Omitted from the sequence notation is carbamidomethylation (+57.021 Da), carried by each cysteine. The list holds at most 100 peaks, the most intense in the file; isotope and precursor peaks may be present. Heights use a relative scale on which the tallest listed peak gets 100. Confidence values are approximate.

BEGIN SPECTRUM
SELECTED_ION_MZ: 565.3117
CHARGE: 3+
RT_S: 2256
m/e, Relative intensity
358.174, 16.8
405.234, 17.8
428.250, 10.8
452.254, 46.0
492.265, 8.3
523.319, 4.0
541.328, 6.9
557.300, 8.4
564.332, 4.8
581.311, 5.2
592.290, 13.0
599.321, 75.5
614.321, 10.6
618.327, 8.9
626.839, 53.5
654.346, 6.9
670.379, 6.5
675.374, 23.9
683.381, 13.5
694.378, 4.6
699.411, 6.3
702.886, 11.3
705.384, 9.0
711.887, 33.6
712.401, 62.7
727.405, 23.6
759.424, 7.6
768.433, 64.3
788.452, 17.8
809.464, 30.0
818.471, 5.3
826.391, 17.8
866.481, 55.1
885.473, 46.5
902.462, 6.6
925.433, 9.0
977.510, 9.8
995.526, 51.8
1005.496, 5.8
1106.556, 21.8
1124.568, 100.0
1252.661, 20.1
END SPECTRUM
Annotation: y4+ (452.25), y5+ (599.32), y6+ (712.40), y7+ (809.46), y7++ (405.23), y8+ (866.48), y9+ (995.53), y10+ (1124.57), y11+ (1252.66), y11++ (626.84), y12++ (683.38), y13++ (711.89), y14++ (768.43), b7+ (699.41), b9+ (885.47), y5-H2O+ (581.31), y9-H2O+ (977.51), y10-H2O+ (1106.56), y11-NH3++ (618.33), y13-H2O++ (702.89), y14-H2O++ (759.42), int GLKE (428.25)
Matches:
- SALGLKEQ[+0.9840]GPLFGFTK, probability 0.99
Mods: deamidation on Q8
Error: +2.7 ppm
Share of listed intensity explained: 78%

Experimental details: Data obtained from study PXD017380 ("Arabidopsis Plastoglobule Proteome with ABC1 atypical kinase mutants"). The sample material stems from Arabidopsis thaliana. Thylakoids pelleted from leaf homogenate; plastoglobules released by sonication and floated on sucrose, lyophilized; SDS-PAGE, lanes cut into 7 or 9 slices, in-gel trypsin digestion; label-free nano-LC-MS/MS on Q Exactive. Protease for the digest: trypsin. These spectra were measured on Q Exactive.